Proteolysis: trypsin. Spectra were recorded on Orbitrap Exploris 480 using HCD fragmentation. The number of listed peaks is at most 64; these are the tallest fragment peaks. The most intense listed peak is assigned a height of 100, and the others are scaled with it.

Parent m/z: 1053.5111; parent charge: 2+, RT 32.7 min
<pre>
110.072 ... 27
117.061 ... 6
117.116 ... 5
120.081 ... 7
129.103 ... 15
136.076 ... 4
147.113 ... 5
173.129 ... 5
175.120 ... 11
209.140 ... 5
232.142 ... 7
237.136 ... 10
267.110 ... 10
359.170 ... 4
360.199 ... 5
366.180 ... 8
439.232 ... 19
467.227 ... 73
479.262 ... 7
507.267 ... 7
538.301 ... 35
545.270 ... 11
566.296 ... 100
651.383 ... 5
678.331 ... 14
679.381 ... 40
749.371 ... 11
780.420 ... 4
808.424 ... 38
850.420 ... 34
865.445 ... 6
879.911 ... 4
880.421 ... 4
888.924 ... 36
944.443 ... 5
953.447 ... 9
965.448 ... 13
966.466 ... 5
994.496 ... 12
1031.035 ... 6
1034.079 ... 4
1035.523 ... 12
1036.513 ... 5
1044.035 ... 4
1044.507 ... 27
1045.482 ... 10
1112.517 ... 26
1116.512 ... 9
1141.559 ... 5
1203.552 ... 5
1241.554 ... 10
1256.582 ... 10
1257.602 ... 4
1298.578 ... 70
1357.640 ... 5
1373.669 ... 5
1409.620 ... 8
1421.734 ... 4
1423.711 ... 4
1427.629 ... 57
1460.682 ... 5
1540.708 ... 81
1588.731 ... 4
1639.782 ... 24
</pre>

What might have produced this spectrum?
SLEHVIEGEFDTAGNFQGR, probability 99%

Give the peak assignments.
| m/z | ion |
|---|---|
| 566.296 | b5+ |
| 1540.708 | y14+ |
| 467.227 | b4+ |
| 1298.578 | y12+ |
| 1427.629 | y13+ |
| 679.381 | b6+ |
| 808.424 | b7+ |
| 888.924 | y16++ |
| 538.301 | a5+ |
| 850.420 | y8+ |
| 1044.507 | precursor-H2O++ |
| 110.072 | imm(H) |
| 1112.517 | y10+ |
| 1639.782 | y15+ |
| 439.232 | a4+ |
| 678.331 | y6+ |
| 965.448 | y9+ |
| 994.496 | b9+ |
| 175.120 | y1+ |
| 749.371 | y7+ |
| 1241.554 | y11+ |
| 237.136 | int. HV |
| 267.110 | int. EH |
| 1256.582 | b11+ |
| 953.447 | y17++ |
| 366.180 | int. EHV |
| 1409.620 | y13-H2O+ |
| 232.142 | y2+ |
| 507.267 | y4+ |
| 120.081 | imm(F) |
| 479.262 | int. LEHV |
| 865.445 | b8+ |
| 1141.559 | b10+ |
| 173.129 | a2+ |
| 209.140 | int. HV-CO |
| 944.443 | y17-H2O++ |
| 651.383 | a6+ |
| 360.199 | y3+ |
| 1357.640 | b12+ |
| 880.421 | y16-NH3++ |
| 879.911 | y16-H2O++ |

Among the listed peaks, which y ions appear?
y1, y2, y3, y4, y6, y7, y8, y9, y10, y11, y12, y13, y14, y15, y16 and y17.

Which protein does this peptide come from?
ATPase, histidine kinase-, DNA gyrase B-, and HSP90-like domain protein (DVU_1747, Q72B89, Nitratidesulfovibrio vulgaris), residues 327 to 345.

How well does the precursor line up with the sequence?
The expected m/z is 1053.4980, making the error +12.5 ppm.